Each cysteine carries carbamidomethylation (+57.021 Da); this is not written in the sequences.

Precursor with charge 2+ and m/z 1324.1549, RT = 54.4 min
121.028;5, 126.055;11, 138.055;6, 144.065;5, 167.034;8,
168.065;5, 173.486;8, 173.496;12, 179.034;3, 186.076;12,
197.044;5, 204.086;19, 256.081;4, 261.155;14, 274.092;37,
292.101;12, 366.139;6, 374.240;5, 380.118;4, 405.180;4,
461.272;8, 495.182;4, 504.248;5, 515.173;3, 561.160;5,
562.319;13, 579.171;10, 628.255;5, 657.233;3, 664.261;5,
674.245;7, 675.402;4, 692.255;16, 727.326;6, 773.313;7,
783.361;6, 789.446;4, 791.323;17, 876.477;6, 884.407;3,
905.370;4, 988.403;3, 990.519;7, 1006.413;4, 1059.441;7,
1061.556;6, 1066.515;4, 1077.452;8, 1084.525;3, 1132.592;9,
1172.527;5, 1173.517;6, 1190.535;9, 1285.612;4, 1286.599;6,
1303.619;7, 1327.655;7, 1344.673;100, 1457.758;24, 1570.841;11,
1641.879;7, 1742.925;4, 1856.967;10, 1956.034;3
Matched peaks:
  261.155 y3
  374.240 y4
  405.180 internal SGM(ox)L
  461.272 y5
  515.173 b6-64
  561.160 b6-18
  562.319 y6
  579.171 b6
  628.255 b7-64
  664.261 a7
  674.245 b7-18
  675.402 y7
  692.255 b7
  727.326 b8-64
  773.313 b8-18
  789.446 y8
  791.323 b8
  876.477 y9
  905.370 b9
  988.403 b10-18
  990.519 y10
  1006.413 b10
  1059.441 b11-18
  1061.556 y11
  1077.452 b11
  1132.592 y12
  1172.527 b12-18
  1173.517 b12-17
  1190.535 b12
  1285.612 b13-18
  1286.599 b13-17
  1303.619 b13
  1327.655 y14-17
  1344.673 y14
  1457.758 y15
  1570.841 y16
  1641.879 y17
  1742.925 y18
  1856.967 y19
  1956.034 y20
Putative peptide: N(deam)GDSGM(ox)LVNTALLPDAANSNITSIGGK (0.98)
Calculated mass: 2646.2807 Da; Error: +5.5 ppm; Matched intensity: 67%; Measured neutral mass: 2646.295 Da; Residues whose order the peaks leave open: N1-M6, P14-D15, G25-K27

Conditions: Digestion protease: trypsin. Mass spectrometer Orbitrap Fusion, fragmentation HCD.